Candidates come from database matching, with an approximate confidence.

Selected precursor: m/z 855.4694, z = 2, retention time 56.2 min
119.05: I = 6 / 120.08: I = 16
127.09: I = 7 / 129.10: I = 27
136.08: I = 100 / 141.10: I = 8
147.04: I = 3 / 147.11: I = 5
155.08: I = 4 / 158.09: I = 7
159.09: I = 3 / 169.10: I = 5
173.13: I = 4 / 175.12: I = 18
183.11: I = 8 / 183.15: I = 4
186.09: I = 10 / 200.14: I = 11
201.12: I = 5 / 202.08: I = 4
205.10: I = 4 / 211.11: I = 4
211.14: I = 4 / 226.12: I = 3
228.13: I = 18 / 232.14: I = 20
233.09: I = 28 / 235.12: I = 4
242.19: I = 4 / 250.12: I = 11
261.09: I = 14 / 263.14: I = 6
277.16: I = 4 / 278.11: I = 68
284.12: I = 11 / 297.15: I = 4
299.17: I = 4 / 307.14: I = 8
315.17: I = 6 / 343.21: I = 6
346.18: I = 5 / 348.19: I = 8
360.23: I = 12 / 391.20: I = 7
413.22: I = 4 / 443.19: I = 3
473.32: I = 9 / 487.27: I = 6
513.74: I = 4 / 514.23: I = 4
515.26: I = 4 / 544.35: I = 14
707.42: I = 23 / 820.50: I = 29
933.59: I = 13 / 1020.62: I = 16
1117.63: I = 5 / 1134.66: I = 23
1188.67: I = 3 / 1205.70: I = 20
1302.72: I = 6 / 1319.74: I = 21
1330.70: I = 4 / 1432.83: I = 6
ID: YNLNANSIIYALKGR
Match confidence: 50%
Other possibilities: YNLNANSILYALKGR (50%)
Neutral mass: 1708.924 Da
What each peak is for the leading candidate: Imm-Y 136.08, y(1)-NH3+ 158.09, internal SI-CO 173.13, y(1)+ 175.12, internal SI-H2O 183.11, internal NA 186.09, internal NL-CO 200.14, internal SI 201.12, internal NS 202.08, internal NL 228.13, y(2)+ 232.14, internal LK 242.19, a(2)+ 250.12, b(2)-NH3+ 261.09, internal IY 277.16, b(2)+ 278.11, internal NSI-H2O 297.15, internal LNA 299.17, internal NSI 315.17, y(3)-NH3+ 343.21, internal IYA 348.19, y(3)+ 360.23, b(3)+ 391.20, y(4)+ 473.32, y(5)+ 544.35, y(6)+ 707.42, y(7)+ 820.50, y(8)+ 933.59, y(9)+ 1020.62, y(10)-NH3+ 1117.63, y(10)+ 1134.66, y(11)-NH3+ 1188.67, y(11)+ 1205.70, y(12)-NH3+ 1302.72, y(12)+ 1319.74, y(13)+ 1432.83

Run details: The protein sample was treated with trypsin for digestion. Fragmented using HCD.